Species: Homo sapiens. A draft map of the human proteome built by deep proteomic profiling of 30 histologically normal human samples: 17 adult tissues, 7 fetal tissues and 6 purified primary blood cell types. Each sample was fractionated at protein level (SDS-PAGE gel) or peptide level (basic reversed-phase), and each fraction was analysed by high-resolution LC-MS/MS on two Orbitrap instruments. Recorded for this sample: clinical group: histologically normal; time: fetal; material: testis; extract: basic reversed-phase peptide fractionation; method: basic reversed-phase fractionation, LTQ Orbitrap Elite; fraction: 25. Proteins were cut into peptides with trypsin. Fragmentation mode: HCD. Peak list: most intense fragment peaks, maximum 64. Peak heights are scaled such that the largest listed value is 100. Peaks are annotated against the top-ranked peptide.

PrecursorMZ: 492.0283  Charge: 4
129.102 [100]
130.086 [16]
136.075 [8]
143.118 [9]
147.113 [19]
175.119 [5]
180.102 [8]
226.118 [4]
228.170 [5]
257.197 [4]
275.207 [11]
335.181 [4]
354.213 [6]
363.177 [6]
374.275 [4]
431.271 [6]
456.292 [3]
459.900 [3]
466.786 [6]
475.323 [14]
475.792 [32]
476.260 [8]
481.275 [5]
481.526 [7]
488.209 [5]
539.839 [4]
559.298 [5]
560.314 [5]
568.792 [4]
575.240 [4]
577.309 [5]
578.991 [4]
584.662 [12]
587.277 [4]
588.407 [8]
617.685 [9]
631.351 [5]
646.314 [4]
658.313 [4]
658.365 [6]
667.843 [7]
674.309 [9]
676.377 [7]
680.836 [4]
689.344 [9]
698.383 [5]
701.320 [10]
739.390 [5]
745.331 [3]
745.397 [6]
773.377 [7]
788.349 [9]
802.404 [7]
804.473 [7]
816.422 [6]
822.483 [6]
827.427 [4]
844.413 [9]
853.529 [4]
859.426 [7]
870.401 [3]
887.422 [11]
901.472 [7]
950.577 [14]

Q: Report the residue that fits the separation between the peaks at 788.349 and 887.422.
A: It works out to 99.073, which fits valine (V) (residue mass 99.068).

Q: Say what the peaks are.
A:
129.10  y1-H2O
130.09  y1-NH3
147.11  y1
226.12  int. PGA
257.20  y2-H2O
275.21  y2
354.21  int. KPGA
363.18  int. PGAH
374.28  y3
459.90  b13^3
466.79  y9-H2O^2
475.32  y4
475.79  y9^2
476.26  int. PGAHL
488.21  int. SRED
539.84  y10^2
577.31  int. PGAHLT
584.66  y16^3
588.41  y5
617.69  y17^3
680.84  b13-NH3^2
689.34  b13^2
701.32  b6
788.35  b7
853.53  y8
859.43  a8
870.40  b8-NH3
887.42  b8
901.47  b17-NH3^2
950.58  y9

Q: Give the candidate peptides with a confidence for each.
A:
- (carb)-AVSREDSVKPGAHLTVKK	99%

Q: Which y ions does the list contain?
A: y1, y2, y3, y4, y5, y8, y9, y10, y16 and y17.

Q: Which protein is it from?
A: Heterogeneous nuclear ribonucleoprotein A3 (HNRNPA3, P51991), residues 110 to 127.

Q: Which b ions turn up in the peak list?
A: b6, b7, b8 and b13.